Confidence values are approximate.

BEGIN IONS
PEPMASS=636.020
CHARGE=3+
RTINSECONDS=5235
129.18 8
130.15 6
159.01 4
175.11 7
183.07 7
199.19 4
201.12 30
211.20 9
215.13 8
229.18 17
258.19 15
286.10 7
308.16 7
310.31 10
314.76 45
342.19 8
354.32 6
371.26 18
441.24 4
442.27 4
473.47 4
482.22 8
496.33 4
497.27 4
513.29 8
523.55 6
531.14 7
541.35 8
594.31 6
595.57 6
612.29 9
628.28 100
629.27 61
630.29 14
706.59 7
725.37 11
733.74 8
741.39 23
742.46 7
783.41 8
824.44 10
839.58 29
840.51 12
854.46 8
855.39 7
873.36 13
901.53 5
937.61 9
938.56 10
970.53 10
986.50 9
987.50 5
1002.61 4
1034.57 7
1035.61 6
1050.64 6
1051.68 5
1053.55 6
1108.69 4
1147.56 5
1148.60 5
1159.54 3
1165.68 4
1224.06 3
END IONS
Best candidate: EVLVDKDGPVLLPC[Carbamidomethyl]PVR
Confidence: 99%
Modifications: carbamidomethylation on C14; Elemental formula: C85H144N22O25S; Theoretical neutral mass: 1905.0394 Da; Bond coverage: 11 of 16; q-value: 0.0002; Protein's organism: Danio rerio
Assignments: 175.11 -> y1, 371.26 -> y3, 531.14 -> y4, 628.28 -> y5, 314.76 -> y5++, 741.39 -> y6, 854.46 -> y7, 1050.64 -> y9, 612.29 -> y11++, 733.74 -> y13++, 783.41 -> y14++, 839.58 -> y15++, 229.18 -> b2, 342.19 -> b3, 441.24 -> b4, 1165.68 -> b11, 513.29 -> y4-H2O, 1034.57 -> b10-H2O, 1148.60 -> b11-NH3, 201.12 -> a2, 742.46 -> y6 M+1, 1051.68 -> y9 M+1

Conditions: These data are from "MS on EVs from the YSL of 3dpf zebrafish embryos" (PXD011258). This one is from Danio rerio. Conditions of this sample: material: extracellular vesicles. The digest was prepared with trypsin. Setup: LTQ Orbitrap, HCD. Fragment tolerance: 0.5 m/z.